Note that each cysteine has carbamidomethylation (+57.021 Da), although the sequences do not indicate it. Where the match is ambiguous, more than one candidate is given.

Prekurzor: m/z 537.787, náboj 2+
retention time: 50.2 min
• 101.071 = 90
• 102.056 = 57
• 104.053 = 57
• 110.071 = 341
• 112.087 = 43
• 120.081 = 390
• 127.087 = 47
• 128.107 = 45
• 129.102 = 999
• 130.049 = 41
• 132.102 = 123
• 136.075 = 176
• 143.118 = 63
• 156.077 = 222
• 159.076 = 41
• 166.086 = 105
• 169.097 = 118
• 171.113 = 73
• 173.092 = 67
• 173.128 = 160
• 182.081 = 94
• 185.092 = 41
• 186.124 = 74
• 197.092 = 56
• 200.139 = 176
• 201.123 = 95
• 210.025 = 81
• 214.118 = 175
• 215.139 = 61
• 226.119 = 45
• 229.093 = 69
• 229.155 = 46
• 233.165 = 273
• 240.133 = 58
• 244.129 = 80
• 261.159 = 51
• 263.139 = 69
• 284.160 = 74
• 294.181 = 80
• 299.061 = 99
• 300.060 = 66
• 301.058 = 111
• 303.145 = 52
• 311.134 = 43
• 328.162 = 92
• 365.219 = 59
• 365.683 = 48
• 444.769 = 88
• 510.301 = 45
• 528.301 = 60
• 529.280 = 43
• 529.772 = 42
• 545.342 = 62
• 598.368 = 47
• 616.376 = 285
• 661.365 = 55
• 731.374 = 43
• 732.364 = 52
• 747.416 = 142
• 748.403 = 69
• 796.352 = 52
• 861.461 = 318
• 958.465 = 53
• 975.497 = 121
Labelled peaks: 132.10 (y1 +L); 545.34 (y5); 616.38 (y6 +A); 747.42 (y7 +M); 861.46 (y8 +N); 975.50 (y9 +N); 214.12 (b2 +VN); 328.16 (b3 +N); 215.14 (y2-H2O); 598.37 (y6-H2O); 197.09 (b2-NH3); 311.13 (b3-NH3); 186.12 (a2); 529.28 (parent-NH3²⁺); 104.05 (Imm-M); 112.09 (Imm-R-NH3)
Candidate: VNNMARVGTL (99%)
Cleavages seen: 6 of 9
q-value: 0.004

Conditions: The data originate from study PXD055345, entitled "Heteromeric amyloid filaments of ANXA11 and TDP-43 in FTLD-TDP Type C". Sample source (organism): Homo sapiens. Recorded for this sample: material: prefrontal cortex, sarkosyl-insoluble filament extract; clinical group: FTLD-TDP type C; extract: sarkosyl-insoluble, chymotrypsin digest; fraction: 4. Cleavage enzyme: chymotrypsin. MS instrument: Q Exactive Plus | fragmentation: HCD.